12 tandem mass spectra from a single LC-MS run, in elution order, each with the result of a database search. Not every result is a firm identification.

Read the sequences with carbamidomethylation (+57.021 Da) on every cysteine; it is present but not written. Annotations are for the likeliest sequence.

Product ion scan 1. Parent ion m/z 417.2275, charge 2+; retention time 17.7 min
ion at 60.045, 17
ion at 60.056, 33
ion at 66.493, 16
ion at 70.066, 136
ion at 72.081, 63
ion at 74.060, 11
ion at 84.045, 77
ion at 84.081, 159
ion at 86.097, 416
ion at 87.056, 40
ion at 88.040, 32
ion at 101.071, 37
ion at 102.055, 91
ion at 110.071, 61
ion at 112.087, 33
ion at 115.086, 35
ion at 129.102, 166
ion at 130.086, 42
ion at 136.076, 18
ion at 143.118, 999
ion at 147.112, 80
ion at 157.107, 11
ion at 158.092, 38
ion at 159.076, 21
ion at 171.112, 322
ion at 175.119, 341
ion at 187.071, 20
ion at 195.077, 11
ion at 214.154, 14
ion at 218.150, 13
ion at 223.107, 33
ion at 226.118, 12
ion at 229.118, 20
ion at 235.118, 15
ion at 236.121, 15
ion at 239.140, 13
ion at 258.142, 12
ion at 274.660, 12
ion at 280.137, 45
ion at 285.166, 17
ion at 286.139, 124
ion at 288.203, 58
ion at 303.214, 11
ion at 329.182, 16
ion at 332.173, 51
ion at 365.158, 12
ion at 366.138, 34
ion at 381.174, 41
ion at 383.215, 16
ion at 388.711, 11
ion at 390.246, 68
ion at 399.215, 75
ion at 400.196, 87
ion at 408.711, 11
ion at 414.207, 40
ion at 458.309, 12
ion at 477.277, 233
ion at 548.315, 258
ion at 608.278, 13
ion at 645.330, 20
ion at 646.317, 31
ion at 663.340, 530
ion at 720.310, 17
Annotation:
immonium S 60.045
immonium K-NH3 84.081
immonium L/I 86.097
immonium D 88.040
immonium R-NH3 112.087
a2 143.118
y1-H2O 157.107
y1-NH3 158.092
internal AS 159.076
b2 171.112
y1 175.119
internal DA 187.071
internal LD 229.118
y4²⁺ 239.140
a3 258.142
y5²⁺ 274.660
b3 286.139
y2 303.214
y6²⁺ 332.173
y7²⁺ 388.711
y3 390.246
precursor-NH3²⁺ 408.711
y4 477.277
y5 548.315
y6-H2O 645.330
y6-NH3 646.317
y6 663.340
Leading candidate: GLDASSKR
Probability: 0.99
Elemental formula: C33H60N12O13
Calculated mass: 832.4403 Da
Mass error: +0.2 ppm
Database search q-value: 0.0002
Taxon: Mus musculus
Order not fixed by the main ion series: none

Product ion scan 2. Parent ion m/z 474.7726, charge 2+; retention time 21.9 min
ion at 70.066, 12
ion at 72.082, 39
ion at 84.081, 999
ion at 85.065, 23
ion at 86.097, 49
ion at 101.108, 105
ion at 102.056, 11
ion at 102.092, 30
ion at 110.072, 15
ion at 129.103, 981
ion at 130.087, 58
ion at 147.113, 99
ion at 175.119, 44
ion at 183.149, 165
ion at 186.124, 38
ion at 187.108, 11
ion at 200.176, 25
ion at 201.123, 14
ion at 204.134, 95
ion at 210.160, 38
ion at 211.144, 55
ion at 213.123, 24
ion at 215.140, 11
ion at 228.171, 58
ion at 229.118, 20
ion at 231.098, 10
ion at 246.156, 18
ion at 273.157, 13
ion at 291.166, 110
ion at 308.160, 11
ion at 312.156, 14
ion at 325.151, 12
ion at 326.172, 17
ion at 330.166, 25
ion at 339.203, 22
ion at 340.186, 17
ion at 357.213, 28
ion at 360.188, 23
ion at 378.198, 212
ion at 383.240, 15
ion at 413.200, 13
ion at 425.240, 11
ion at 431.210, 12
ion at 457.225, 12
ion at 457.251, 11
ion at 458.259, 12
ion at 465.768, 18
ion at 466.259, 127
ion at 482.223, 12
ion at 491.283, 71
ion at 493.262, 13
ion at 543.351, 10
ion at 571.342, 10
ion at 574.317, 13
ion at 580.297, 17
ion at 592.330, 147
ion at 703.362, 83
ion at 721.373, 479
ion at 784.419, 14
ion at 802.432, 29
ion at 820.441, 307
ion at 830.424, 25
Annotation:
immonium V 72.082
immonium K-NH3 84.081
immonium L/I 86.097
a1 101.108
immonium E 102.056
y1-H2O 129.103
y1-NH3 130.087
y1 147.113
y2-H2O 186.124
y2-NH3 187.108
a2 200.176
internal IS 201.123
y2 204.134
b2-H2O 210.160
b2-NH3 211.144
internal TI 215.140
b2 228.171
internal VE 229.118
internal ET 231.098
y3-H2O 273.157
y3 291.166
internal VET-H2O 312.156
internal VET 330.166
b3-H2O 339.203
b3-NH3 340.186
b3 357.213
y4-H2O 360.188
y4 378.198
internal ETIS 431.210
b4 458.259
precursor-H2O²⁺ 465.768
precursor-NH3²⁺ 466.259
y5 491.283
a5 543.351
b5 571.342
y6-H2O 574.317
y6 592.330
y7-H2O 703.362
y7 721.373
b8-H2O 784.419
b8 802.432
y8 820.441
Leading candidate: KVETISSGK
Probability: 0.99
Elemental formula: C40H73N11O15
Calculated mass: 947.5288 Da
Mass error: +2.0 ppm
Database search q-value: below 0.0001
Taxon: Mus musculus
Order not fixed by the main ion series: none

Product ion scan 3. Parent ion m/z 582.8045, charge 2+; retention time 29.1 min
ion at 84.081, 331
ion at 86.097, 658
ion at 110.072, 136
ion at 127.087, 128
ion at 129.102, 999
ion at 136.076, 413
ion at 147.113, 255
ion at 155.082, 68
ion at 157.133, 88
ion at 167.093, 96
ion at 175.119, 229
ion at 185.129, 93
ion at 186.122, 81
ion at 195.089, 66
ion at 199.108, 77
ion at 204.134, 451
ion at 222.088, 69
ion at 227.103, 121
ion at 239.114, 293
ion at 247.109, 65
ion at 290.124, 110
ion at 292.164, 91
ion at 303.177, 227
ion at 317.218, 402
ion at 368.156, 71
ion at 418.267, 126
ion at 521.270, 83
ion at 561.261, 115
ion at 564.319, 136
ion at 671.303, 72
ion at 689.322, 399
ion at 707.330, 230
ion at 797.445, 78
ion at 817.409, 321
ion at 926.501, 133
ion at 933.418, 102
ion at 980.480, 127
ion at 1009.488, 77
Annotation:
immonium K-NH3 84.081
immonium L/I 86.097
immonium Y 136.076
a2 157.133
y1 175.119
b2 185.129
y2 303.177
y4 561.261
y5-H2O 671.303
y5 689.322
y6 817.409
y7 980.480
Leading candidate: LAYKQEEQR
Probability: 0.99
Elemental formula: C50H81N15O17
Calculated mass: 1163.5935 Da
Mass error: +0.8 ppm
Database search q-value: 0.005
Taxon: Mus musculus
Order not fixed by the main ion series: L1-A2

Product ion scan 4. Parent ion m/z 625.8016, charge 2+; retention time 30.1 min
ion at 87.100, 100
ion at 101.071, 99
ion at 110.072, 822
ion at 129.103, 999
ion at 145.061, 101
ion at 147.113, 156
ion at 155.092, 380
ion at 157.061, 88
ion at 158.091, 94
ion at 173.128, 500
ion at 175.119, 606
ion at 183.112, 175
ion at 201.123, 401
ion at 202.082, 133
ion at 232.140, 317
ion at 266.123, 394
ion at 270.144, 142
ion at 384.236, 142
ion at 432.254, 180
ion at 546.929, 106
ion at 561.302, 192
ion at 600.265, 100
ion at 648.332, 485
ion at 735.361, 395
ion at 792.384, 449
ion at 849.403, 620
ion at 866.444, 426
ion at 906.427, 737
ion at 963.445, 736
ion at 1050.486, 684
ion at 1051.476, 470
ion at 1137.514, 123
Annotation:
internal SG 145.061
y1-NH3 158.091
a2 173.128
y1 175.119
b2-H2O 183.112
b2 201.123
internal SGG 202.082
y2 232.140
b3-H2O 270.144
y4 432.254
y5 561.302
y6 648.332
y7 735.361
y8 792.384
y9 849.403
y10 906.427
y11 963.445
y12 1050.486
y13 1137.514
Leading candidate: LSSGGGGSSETVGR
Probability: 0.99
Elemental formula: C48H83N17O22
Calculated mass: 1249.5899 Da
Mass error: -1.0 ppm
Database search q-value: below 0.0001
Taxon: Mus musculus
Order not fixed by the main ion series: T11-V12

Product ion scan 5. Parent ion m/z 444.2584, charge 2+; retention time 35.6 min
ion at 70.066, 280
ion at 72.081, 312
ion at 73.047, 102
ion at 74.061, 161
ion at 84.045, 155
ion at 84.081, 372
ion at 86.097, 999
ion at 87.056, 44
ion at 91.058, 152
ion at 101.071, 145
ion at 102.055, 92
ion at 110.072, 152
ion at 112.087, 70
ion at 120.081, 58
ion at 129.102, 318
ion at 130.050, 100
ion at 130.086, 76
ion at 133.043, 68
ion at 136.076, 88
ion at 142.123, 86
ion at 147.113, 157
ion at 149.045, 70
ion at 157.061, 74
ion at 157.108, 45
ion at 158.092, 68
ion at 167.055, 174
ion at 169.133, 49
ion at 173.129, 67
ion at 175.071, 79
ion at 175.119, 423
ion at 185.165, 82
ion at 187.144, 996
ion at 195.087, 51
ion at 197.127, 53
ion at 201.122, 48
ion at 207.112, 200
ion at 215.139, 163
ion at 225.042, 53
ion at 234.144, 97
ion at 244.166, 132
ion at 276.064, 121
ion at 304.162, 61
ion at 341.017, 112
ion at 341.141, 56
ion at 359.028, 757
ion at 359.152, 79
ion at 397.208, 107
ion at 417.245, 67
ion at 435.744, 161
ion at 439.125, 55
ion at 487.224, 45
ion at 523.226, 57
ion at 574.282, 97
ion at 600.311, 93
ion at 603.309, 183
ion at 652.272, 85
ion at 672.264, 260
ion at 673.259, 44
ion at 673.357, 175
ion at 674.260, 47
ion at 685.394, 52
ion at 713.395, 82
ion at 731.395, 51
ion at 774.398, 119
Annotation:
immonium E-H2O 84.045
immonium L/I 86.097
immonium N 87.056
immonium E 102.055
immonium R-NH3 112.087
y1-H2O 157.108
y1-NH3 158.092
y1 175.119
precursor-NH3²⁺ 435.744
b4 487.224
b5 600.311
b6 713.395
y6 731.395
Leading candidate: RENSLLR
Probability: 0.95
Elemental formula: C36H66N14O12
Calculated mass: 886.4985 Da
Mass error: +4.3 ppm
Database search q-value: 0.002
Taxon: Mus musculus
Order not fixed by the main ion series: E2-S4

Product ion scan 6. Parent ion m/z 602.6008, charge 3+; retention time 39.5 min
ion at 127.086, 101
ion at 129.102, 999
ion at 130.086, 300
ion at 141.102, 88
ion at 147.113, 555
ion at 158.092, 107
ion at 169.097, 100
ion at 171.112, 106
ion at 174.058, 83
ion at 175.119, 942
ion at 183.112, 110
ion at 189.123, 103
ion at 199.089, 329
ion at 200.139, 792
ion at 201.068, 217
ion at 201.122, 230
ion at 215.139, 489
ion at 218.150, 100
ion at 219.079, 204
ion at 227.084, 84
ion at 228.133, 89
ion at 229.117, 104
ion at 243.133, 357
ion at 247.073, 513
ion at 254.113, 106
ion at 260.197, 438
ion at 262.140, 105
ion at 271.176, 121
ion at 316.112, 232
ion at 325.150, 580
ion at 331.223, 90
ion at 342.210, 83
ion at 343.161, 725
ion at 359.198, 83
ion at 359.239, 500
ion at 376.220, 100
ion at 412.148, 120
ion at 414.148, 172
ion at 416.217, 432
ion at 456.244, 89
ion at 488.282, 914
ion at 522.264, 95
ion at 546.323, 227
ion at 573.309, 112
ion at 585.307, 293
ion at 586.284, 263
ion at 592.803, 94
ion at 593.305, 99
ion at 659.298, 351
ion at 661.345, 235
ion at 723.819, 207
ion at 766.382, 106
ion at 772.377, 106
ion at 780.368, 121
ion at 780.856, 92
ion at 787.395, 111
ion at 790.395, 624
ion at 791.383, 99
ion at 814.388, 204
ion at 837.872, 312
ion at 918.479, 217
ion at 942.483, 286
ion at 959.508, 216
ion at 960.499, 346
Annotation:
y1-NH3 158.092
y1 175.119
a2 219.079
b2 247.073
y2 331.223
y6²⁺ 416.217
y8²⁺ 522.264
y10²⁺ 659.298
y11²⁺ 723.819
y12²⁺ 780.368
y13²⁺ 837.872
Leading candidate: MDLENCPDKENERR
Probability: 0.99
Elemental formula: C70H116N24O28S2
Calculated mass: 1804.7832 Da
Mass error: -1.5 ppm
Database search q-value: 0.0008
Taxon: Mus musculus
Order not fixed by the main ion series: N5-C6, P7-D8, K9-E12

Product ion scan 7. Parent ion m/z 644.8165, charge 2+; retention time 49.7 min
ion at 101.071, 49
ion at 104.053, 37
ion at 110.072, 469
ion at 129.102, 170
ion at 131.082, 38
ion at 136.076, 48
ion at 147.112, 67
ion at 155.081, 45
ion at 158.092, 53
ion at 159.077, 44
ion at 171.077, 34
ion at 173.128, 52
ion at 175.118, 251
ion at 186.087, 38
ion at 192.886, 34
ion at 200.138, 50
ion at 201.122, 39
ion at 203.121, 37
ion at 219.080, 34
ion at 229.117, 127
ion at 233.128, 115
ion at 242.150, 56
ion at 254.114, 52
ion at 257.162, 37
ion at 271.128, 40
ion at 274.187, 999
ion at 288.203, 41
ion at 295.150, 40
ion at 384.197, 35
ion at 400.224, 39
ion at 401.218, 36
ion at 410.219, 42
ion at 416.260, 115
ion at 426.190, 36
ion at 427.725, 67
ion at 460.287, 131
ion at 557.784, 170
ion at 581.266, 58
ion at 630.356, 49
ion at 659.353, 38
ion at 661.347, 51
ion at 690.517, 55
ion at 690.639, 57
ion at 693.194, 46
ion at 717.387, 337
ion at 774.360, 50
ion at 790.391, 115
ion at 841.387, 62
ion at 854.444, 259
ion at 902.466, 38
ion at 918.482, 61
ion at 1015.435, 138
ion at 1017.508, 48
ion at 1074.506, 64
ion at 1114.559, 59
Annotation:
immonium Q 101.071
immonium H 110.072
immonium Y 136.076
y1-NH3 158.092
y1 175.118
internal LD-CO 201.122
internal LD 229.117
internal QL 242.150
b3-H2O 254.114
y2-NH3 257.162
y2 274.187
y7²⁺ 427.725
y9²⁺ 557.784
y5 630.356
y6 717.387
y7 854.444
y8 1017.508
y9 1114.559
Leading candidate: SSPYHSQLDVR
Probability: 0.99
Elemental formula: C55H85N17O19
Calculated mass: 1287.6208 Da
Mass error: -1.8 ppm
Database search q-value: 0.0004
Taxon: Mus musculus
Order not fixed by the main ion series: Q7-D9

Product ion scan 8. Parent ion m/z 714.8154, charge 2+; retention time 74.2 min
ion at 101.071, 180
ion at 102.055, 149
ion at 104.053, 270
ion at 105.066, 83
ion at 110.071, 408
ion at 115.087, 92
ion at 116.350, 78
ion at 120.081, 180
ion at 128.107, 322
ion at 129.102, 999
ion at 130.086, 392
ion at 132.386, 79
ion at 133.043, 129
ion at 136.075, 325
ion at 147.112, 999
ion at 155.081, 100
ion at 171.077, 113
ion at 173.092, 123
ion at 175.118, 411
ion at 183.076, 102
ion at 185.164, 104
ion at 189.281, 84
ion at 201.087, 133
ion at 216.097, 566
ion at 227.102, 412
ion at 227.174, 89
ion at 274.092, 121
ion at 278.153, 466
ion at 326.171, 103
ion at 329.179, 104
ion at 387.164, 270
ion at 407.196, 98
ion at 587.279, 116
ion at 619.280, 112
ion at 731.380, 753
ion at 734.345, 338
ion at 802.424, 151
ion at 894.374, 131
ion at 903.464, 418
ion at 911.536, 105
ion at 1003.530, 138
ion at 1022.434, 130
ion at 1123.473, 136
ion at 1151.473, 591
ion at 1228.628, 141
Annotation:
immonium Q 101.071
immonium E 102.055
immonium M 104.053
immonium F 120.081
y1-H2O 129.102
y1-NH3 130.086
immonium C(cam) 133.043
y1 147.112
y2 278.153
b3 387.164
y3 407.196
b5 587.279
b6 734.345
b7 894.374
b8 1022.434
b9 1151.473
Leading candidate: RDDLSFCQEMK
Probability: 0.99
Elemental formula: C58H93N17O21S2
Calculated mass: 1427.6173 Da
Mass error: -0.8 ppm
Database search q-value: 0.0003
Taxon: Mus musculus
Order not fixed by the main ion series: R1-D3, L4-S5

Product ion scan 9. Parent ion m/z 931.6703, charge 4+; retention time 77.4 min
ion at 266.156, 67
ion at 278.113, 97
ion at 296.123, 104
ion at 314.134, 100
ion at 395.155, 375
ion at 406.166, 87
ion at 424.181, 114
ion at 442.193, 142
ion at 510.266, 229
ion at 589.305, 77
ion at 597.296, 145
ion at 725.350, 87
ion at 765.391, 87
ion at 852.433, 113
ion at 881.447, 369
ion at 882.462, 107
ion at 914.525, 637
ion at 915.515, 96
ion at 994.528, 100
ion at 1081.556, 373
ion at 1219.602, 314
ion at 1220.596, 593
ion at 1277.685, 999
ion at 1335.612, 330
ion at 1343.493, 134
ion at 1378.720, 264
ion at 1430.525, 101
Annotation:
b3-H2O 314.134
b4-H2O 442.193
y4 510.266
y5 597.296
y6 725.350
y8 881.447
y9 994.528
y10 1081.556
y12 1277.685
y13 1378.720
Leading candidate: ETTQPETCDGHGCETVSPSNSATPVSLGVQSPEHK
Probability: 0.60

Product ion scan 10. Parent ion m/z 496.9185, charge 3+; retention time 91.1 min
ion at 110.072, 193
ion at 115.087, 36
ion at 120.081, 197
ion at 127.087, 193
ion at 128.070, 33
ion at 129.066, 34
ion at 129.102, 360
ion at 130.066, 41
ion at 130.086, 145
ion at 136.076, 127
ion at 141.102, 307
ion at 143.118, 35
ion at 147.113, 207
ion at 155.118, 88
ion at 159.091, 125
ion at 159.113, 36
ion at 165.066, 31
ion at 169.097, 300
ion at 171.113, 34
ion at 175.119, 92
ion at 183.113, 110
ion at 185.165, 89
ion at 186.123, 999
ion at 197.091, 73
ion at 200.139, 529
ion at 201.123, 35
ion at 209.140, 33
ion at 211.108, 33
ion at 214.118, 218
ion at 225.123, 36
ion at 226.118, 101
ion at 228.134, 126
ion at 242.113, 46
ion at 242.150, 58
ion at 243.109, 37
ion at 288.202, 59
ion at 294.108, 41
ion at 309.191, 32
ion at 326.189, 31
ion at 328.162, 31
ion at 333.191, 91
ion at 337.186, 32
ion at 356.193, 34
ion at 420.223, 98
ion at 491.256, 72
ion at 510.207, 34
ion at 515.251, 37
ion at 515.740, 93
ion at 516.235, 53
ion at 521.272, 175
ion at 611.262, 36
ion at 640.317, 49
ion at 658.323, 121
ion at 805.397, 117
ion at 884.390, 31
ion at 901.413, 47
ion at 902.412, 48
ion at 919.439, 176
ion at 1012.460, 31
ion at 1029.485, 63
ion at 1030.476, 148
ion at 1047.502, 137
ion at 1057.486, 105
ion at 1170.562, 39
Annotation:
immonium H 110.072
y1-H2O 129.102
y1-NH3 130.086
immonium Y 136.076
y1 147.113
y2-H2O 186.123
b7 805.397
b8-NH3 902.412
b8 919.439
Leading candidate: LINDYVSNHTQGK
Probability: 0.50

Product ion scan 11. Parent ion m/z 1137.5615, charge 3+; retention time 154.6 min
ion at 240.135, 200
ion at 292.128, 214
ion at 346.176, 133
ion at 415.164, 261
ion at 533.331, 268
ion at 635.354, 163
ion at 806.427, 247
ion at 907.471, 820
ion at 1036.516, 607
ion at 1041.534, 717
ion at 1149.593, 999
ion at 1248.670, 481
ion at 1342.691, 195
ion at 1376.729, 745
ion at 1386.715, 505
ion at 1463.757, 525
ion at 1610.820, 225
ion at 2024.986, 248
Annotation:
internal QY 292.128
internal PFT 346.176
internal PGME 415.164
y5 533.331
y8 806.427
y9 907.471
y10 1036.516
b9 1041.534
y11 1149.593
y12 1248.670
y14 1376.729
b12 1386.715
y15 1463.757
y16 1610.820
y20 2024.986
Leading candidate: GQYQEKPPLPFTPGMEFSGAVLETGTDVSTVK
Probability: 0.90
Elemental formula: C153H236N36O50S
Calculated mass: 3409.6752 Da
Mass error: -3.7 ppm
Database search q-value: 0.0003
Taxon: Mus musculus
Order not fixed by the main ion series: G1-L9, P10-T12, P13-E16, G19-A20, G25-D27, V28-K32

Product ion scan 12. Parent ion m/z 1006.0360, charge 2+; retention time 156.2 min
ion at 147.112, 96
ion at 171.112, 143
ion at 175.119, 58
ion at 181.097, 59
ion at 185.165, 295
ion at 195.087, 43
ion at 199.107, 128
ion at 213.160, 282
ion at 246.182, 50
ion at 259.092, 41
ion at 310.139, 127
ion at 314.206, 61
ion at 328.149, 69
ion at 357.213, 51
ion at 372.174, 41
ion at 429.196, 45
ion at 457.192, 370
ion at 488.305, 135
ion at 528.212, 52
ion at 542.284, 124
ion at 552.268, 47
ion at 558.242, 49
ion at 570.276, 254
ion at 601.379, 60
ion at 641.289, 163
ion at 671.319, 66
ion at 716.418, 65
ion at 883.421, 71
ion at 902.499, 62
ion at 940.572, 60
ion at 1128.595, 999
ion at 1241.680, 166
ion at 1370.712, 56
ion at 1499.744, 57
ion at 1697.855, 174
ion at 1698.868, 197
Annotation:
y1 147.112
internal TP-CO 171.112
internal TP-H2O 181.097
a2 185.165
internal TP 199.107
b2 213.160
y2 246.182
internal EE 259.092
internal PTE-H2O 310.139
b3 314.206
internal PTE 328.149
y3-H2O 357.213
internal EEL 372.174
internal TPTE 429.196
internal PTEE 457.192
y4 488.305
internal PTEEL 570.276
internal PEWDI 641.289
y6 716.418
y7 902.499
y9 1128.595
y10 1241.680
y11 1370.712
y12 1499.744
y14 1697.855
y14+i 1698.868
Leading candidate: LVTPTEELPEWDIIEVK
Probability: 0.99
Elemental formula: C93H147N19O30
Calculated mass: 2010.0561 Da
Mass error: +0.7 ppm
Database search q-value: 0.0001
Taxon: Mus musculus
Order not fixed by the main ion series: L1-V2, P4-T5, P9-E10, D12-I13, I14-E15

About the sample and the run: Species of origin: Mus musculus. Sample conditions: material: whole brain lysate immunoprecipitate; treatment: anti-Gαo IP, GTPγS; dose: 100 µM nucleotide; extract: gel plug in-gel tryptic digest. Protease: trypsin. Measurements were performed with Q Exactive Plus as the instrument.